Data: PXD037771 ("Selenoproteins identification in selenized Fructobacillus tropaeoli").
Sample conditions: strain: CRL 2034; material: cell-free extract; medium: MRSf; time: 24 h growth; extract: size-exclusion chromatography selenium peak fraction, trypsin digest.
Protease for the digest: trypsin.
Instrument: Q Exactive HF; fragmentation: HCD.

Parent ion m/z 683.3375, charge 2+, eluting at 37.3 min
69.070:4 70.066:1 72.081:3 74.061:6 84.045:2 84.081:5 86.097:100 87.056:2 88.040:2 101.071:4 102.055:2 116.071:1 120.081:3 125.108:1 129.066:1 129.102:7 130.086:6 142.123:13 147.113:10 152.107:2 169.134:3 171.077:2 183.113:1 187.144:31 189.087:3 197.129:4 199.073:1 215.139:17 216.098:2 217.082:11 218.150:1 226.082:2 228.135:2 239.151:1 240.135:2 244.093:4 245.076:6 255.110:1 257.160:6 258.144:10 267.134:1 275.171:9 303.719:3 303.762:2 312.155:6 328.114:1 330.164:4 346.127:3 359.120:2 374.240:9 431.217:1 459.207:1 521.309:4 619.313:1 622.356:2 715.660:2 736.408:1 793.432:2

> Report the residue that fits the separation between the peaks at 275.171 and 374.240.
The residue matching the gap of 99.069 is valine (V), residue mass 99.068.

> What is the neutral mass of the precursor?
1364.660 Da, the result of (m/z minus 1.00728) times 2.

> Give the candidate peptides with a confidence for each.
ITDENGNTFVQK, probability 99%

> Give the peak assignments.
[(72.081, "V immonium"), (74.061, "T immonium"), (84.045, "E-H2O immonium"), (84.081, "K-NH3 immonium"), (86.097, "L/I immonium"), (87.056, "N immonium"), (88.040, "D immonium"), (101.071, "Q immonium"), (102.055, "E immonium"), (120.081, "F immonium"), (129.102, "y1-H2O"), (130.086, "y1-NH3"), (147.113, "y1"), (187.144, "a2"), (189.087, "TD-CO internal"), (197.129, "b2-H2O"), (199.073, "TD-H2O internal"), (215.139, "b2"), (216.098, "NT internal"), (217.082, "TD internal"), (226.082, "EN-H2O internal"), (228.135, "VQ internal"), (244.093, "EN internal"), (245.076, "DE internal"), (257.160, "y2-H2O"), (258.144, "y2-NH3"), (275.171, "y2"), (312.155, "b3-H2O"), (328.114, "TDE-H2O internal"), (330.164, "b3"), (346.127, "TDE internal"), (359.120, "DEN internal"), (374.240, "y3"), (431.217, "a4"), (459.207, "b4"), (521.309, "y4"), (622.356, "y5")]